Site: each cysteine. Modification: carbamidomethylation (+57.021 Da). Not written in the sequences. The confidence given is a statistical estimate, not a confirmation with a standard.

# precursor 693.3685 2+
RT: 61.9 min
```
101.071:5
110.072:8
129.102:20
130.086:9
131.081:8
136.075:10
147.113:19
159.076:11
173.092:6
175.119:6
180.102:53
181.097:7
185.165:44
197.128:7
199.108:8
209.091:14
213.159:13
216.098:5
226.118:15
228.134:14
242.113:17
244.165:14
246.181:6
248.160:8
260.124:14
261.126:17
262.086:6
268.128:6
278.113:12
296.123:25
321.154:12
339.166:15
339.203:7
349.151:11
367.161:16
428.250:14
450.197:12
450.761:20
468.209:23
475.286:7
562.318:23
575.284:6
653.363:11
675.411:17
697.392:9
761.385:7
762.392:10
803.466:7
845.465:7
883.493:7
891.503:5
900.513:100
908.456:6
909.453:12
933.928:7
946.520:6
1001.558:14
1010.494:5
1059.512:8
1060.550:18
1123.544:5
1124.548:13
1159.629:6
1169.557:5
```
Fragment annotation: y8 at 900.513 | b3-H2O at 296.123 | y5 at 562.318 | b5-H2O at 468.209 | y8++ at 450.761 | y1-H2O at 129.102 | y1 at 147.113 | internal SAT-H2O at 242.113 | b4-H2O at 367.161 | internal SAT at 260.124 | y9 at 1001.558 | b2-H2O at 209.091 | internal PQISNL at 653.363 | y1-NH3 at 130.086 | y2 at 248.160 | a2 at 199.108 | y8-NH3 at 883.493 | internal PQI at 339.203 | y7 at 803.466 | y4 at 475.286 | y11 at 1159.629 | Imm-Q at 101.071
Putative peptide: EPSATPQISNLTK
Match confidence: near certain, 99%
Modified residues: none; Molecular formula: C59H100N16O22; Explained intensity: 44%; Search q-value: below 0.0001; Protein's organism: Mus musculus; Neutral mass: 1384.722 Da
Likely co-fragmented peptide: IM(+15.99)NTFSVM(+15.99)PSPK, 2+, precursor 692.34. Ions: y2 at 244.165 | b2 at 261.126 | y4 at 428.250 | y5 at 575.284 | y7 at 761.385 | y8 at 908.456 | y10 at 1123.544

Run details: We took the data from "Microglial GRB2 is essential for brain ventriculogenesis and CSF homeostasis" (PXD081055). Species of origin: Mus musculus. Conditions of this sample: material: whole brain; genotype: microglia-specific Grb2 knockout (Cx3cr1-Cre Grb2 fl/fl); health: hydrocephalus. Digestion enzyme: trypsin. Setup: Q Exactive Plus, HCD.